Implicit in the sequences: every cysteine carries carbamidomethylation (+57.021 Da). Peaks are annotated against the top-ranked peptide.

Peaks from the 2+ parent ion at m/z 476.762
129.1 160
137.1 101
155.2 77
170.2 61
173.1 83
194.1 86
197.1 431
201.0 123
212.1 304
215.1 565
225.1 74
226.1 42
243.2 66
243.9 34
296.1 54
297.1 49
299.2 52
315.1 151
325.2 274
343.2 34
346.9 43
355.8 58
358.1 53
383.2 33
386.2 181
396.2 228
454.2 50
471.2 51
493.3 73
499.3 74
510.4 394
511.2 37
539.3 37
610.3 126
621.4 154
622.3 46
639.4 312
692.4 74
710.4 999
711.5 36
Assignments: 155.2 y1 +K(+8.01), 212.1 y2 +G, 325.2 y3 +L, 396.2 y4 +A, 510.4 y5 +N, 639.4 y6 +E, 710.4 y7 +A, 355.8 y7^2, 243.2 b2 +EI, 137.1 y1-18, 194.1 y2-18, 493.3 y5-17, 621.4 y6-18, 692.4 y7-18, 225.1 b2-18, 296.1 b3-18, 539.3 b5-18, 610.3 b6-18, 215.1 a2, 511.2 y5 isotope, 711.5 y7 isotope
Rank 1: EIAENALGK(+8.01)
Assignment confidence: 0.99
Alternative assignments: n/a
PTMs: a heavy SILAC label on K9 | Chemical formula: C34[13C]6H69N9[15N]2O15 | Share of listed intensity explained: 70% | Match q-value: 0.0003 | Protein: Heterogeneous nuclear ribonucleoprotein H3 (HNRNPH3, P31942) | Residues: 68-76

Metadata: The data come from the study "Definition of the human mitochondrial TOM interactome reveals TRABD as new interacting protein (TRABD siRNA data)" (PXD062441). The origin of the sample is Homo sapiens. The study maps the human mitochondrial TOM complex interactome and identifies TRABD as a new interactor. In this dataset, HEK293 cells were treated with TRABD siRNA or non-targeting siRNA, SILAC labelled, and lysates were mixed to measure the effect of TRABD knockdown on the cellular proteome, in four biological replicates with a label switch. The sample: strain: HEK293 Flp-In T-REx; material: whole cell lysate; medium: SILAC DMEM high glucose with 10% dialyzed FBS; time: 72 h after siRNA transfection; silac mix: TRABD siRNA versus non-targeting siRNA. The protease used was trypsin. MS instrument: Orbitrap Ascend | fragmentation: HCD. The fragment scans are low resolution (about ±0.5 m/z).